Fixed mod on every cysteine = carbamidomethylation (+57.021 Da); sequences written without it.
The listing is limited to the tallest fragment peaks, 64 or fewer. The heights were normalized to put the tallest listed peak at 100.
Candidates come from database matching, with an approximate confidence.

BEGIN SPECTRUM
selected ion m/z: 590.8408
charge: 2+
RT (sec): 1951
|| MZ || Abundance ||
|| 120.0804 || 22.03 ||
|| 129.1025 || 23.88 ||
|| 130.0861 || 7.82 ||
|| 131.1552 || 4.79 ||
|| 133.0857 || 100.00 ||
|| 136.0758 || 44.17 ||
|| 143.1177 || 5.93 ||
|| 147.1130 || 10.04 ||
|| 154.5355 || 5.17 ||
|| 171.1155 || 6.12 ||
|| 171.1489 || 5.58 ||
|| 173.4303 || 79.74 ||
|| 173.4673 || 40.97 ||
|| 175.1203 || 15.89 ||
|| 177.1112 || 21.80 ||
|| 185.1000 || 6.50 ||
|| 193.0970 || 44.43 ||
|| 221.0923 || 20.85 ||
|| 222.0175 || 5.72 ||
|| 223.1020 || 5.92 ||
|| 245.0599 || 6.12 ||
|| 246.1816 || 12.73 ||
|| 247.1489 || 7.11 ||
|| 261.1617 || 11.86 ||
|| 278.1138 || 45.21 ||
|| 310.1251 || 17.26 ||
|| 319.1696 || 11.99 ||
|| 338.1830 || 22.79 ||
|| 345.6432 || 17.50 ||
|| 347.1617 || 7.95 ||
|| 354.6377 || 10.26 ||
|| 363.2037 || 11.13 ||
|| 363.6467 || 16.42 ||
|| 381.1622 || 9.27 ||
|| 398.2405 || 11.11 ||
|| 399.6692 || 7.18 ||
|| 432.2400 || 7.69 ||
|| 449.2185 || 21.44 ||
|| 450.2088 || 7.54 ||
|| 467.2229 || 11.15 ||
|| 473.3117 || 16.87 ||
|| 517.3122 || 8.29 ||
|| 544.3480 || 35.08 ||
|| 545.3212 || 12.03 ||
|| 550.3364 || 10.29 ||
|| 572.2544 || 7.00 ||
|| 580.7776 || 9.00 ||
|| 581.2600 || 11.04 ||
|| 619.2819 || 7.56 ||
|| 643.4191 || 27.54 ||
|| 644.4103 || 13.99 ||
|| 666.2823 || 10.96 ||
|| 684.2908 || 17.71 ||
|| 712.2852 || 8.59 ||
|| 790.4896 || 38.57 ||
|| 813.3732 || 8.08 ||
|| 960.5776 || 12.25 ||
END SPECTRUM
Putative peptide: GYGLFVAGGIVK (99%)
Modifications: none
Molecular formula: C57H89N13O14
Error: +1.6 ppm
Bonds covered: 8 of 11
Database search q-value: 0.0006
From protein: Autotransporter beta-domain protein (HMPREF0397_1283, D5RDJ8)
Stretches of unproven order: G1-Y2, G8-I10
Explained peaks: 120.0804 (imm(F)); 129.1025 (y1-H2O); 130.0861 (y1-NH3); 136.0758 (imm(Y)); 147.1130 (y1); 193.0970 (a2); 221.0923 (b2); 246.1816 (y2); 278.1138 (b3); 473.3117 (y5); 544.3480 (y6); 643.4191 (y7); 790.4896 (y8); 960.5776 (y10)

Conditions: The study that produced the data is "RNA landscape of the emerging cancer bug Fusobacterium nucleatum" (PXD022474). Organism of origin: Fusobacterium nucleatum subsp. nucleatum ATCC 23726. Recorded for this sample: strain: ATCC 23726. Protease for the digest: trypsin. Note that the data were acquired on Orbitrap Fusion with HCD fragmentation.